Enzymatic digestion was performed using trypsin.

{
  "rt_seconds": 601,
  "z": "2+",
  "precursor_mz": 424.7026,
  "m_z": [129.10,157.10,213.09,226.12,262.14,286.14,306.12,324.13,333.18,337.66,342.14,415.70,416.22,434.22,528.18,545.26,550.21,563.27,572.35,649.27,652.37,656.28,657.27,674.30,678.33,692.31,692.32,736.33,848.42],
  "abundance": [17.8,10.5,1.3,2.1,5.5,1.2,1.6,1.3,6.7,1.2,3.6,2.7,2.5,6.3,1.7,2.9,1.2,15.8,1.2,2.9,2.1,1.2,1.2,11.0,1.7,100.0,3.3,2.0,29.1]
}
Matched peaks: y2 +DK at 262.14, y3 +A at 333.18, y4 +T at 434.22, y5 +E at 563.27, y6 +E at 692.31, b2 +GV at 157.10, b3 +E at 286.14, y4-H2O at 416.22, y5-H2O at 545.26, y6-H2O at 674.30, y6-H2O++ at 337.66, a2 at 129.10, precursor-H2O++ at 415.70
Sequence: GVEETADK
Estimated confidence: 0.99
PTMs: none
Chemical formula: C34H57N9O16
Calculated monoisotopic mass: 847.3923 Da
Mass error: -2.0 ppm
Intensity explained: 76%
Cleavages seen: 5 of 7
Order not shown by the fragments: G1-V2, D7-K8